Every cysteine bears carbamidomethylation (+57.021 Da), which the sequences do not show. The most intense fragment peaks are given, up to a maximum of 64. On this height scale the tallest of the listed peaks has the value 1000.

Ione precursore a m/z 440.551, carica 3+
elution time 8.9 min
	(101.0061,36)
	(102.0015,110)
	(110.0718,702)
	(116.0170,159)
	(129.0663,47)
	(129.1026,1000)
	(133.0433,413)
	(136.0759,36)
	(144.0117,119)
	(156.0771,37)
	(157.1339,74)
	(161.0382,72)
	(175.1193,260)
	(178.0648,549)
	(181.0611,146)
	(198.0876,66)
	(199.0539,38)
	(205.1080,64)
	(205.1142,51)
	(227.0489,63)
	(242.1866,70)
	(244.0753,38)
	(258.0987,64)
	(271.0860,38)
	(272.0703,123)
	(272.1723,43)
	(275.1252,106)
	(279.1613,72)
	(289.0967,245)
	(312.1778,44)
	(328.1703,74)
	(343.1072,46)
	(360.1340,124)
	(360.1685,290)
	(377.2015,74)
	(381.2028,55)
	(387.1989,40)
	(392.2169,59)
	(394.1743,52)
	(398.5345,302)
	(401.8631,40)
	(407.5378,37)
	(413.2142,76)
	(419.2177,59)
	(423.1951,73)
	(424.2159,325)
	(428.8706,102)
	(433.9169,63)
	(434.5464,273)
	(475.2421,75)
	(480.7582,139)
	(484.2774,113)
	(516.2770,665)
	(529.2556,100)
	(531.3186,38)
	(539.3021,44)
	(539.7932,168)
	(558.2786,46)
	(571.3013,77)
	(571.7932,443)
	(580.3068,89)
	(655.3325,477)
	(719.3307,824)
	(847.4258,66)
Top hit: CQALKPM[Oxidation]YHR [high]
Modified residues: oxidation on M7; Intensity explained: 59%; Bonds covered: 8 of 9; Organism: Homo sapiens; Residues the ladder does not order: P6-M7
Fragment assignments: 110.0718 = imm(H), 133.0433 = a1, 136.0759 = imm(Y), 175.1193 = y1, 242.1866 = internal LK, 271.0860 = b2-18, 272.0703 = b2-17, 289.0967 = b2, 312.1778 = y2, 328.1703 = y5-64^2+, 343.1072 = b3-17, 360.1340 = b3, 360.1685 = y5^2+, 392.2169 = y6-64^2+, 419.2177 = parent-64^3+, 424.2159 = y6^2+, 434.5464 = parent-18^3+, 475.2421 = y3, 480.7582 = y7^2+, 484.2774 = y8-64^2+, 516.2770 = y8^2+, 558.2786 = y4-64, 571.7932 = y9-17^2+, 580.3068 = y9^2+, 655.3325 = y5-64, 719.3307 = y5, 847.4258 = y6

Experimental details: This sample is of Homo sapiens origin. The sample: strain: U2OS; material: cells; method: Q Exactive HF; fraction: F5. The digest was prepared with trypsin. Peptides were fragmented with HCD.